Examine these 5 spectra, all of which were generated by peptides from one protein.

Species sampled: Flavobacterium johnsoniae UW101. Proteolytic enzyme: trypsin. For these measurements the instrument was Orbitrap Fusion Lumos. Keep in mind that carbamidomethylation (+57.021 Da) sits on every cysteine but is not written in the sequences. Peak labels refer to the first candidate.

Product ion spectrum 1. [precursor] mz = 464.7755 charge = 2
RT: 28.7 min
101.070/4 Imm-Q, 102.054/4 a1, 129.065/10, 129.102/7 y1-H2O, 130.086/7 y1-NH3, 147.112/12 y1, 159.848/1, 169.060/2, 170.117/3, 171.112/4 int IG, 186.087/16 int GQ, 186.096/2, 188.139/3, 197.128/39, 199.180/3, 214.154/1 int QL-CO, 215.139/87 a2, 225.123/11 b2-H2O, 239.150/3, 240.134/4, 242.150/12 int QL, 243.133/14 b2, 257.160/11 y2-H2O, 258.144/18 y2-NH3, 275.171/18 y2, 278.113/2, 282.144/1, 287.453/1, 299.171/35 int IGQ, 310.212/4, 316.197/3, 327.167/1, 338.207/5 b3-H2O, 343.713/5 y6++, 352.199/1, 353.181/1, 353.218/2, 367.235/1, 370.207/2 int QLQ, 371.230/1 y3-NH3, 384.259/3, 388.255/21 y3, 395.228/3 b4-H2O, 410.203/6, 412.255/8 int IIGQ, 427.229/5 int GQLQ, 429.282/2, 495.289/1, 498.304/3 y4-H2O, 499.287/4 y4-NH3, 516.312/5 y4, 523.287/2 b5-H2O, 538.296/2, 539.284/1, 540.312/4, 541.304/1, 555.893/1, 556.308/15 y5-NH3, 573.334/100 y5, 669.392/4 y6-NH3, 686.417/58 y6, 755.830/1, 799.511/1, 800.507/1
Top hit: EIIGQLQK, confident

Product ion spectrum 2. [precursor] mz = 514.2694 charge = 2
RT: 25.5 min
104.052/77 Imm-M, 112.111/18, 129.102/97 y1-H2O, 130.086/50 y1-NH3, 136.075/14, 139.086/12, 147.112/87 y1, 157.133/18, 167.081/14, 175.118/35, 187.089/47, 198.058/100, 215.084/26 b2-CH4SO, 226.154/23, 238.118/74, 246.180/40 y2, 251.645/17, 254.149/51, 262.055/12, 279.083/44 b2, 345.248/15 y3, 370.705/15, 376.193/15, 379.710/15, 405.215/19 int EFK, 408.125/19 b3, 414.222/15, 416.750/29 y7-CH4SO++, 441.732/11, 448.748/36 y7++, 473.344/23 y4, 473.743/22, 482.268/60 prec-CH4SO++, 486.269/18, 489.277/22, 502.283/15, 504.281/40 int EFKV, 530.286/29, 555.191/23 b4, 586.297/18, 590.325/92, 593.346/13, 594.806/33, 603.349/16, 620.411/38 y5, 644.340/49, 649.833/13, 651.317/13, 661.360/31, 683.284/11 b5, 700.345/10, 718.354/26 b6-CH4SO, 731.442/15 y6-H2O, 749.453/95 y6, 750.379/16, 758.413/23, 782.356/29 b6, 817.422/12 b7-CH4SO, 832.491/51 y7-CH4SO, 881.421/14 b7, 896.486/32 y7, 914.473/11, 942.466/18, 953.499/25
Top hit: MM[Oxidation]EFKVVK, confident

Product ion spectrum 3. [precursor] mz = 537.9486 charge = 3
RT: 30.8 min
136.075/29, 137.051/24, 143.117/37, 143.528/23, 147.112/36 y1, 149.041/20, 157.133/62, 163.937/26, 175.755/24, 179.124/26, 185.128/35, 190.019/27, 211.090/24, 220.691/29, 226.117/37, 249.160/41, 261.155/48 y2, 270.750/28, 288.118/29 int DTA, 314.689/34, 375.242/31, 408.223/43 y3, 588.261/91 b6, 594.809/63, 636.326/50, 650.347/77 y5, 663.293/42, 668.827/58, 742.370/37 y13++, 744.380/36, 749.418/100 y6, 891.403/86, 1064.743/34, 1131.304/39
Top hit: KGDTADFKVIEFNK, confident

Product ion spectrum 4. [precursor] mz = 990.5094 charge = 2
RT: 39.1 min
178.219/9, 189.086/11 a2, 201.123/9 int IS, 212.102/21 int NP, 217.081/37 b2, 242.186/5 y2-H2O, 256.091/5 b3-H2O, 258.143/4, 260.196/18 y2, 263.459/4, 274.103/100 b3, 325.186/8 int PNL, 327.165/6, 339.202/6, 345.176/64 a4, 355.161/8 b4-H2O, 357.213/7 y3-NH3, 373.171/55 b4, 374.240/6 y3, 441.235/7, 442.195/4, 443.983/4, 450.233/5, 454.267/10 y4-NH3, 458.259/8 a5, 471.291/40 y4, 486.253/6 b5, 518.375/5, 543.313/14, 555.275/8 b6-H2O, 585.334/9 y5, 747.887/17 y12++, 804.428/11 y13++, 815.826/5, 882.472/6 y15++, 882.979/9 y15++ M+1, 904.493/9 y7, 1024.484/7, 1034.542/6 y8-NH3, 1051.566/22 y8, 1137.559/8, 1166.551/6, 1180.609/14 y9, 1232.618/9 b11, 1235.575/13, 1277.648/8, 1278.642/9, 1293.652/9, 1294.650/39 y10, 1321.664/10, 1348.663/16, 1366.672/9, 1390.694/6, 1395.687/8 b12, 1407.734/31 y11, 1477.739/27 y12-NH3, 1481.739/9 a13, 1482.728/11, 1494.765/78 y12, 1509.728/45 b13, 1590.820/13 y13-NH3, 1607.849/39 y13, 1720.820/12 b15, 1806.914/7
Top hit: SEGVISLNEFRYNPNLK, confident

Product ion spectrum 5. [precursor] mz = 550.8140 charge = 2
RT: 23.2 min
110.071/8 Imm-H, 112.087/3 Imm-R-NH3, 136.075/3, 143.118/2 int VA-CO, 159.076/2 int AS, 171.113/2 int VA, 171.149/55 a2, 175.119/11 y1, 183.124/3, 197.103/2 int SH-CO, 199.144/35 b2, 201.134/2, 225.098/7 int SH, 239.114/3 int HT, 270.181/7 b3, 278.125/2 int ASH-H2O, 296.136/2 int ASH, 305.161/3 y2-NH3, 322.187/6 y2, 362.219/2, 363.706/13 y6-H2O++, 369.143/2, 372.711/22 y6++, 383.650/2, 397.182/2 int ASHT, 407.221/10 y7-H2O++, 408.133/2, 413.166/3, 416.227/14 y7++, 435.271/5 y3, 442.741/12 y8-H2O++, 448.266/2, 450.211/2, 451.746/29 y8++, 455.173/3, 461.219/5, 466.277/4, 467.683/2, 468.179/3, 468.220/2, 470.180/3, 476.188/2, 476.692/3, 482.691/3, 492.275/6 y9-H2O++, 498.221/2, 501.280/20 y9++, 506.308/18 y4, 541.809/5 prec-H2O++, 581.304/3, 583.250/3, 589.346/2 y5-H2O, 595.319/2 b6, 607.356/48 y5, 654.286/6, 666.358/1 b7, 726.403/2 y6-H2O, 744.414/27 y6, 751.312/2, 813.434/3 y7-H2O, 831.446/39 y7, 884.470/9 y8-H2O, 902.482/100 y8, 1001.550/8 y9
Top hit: VVASHTAIFR, confident

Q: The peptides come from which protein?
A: 30S ribosomal protein S1 (rpsA, A5FG81).

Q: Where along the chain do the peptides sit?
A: SEGVISLNEFRYNPNLK (72-88), MMEFKVVK (176-183), EIIGQLQK (209-216), KGDTADFKVIEFNK (518-531), VVASHTAIFR (536-545).

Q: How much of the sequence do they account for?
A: 57 of 591 residues; coverage 10%.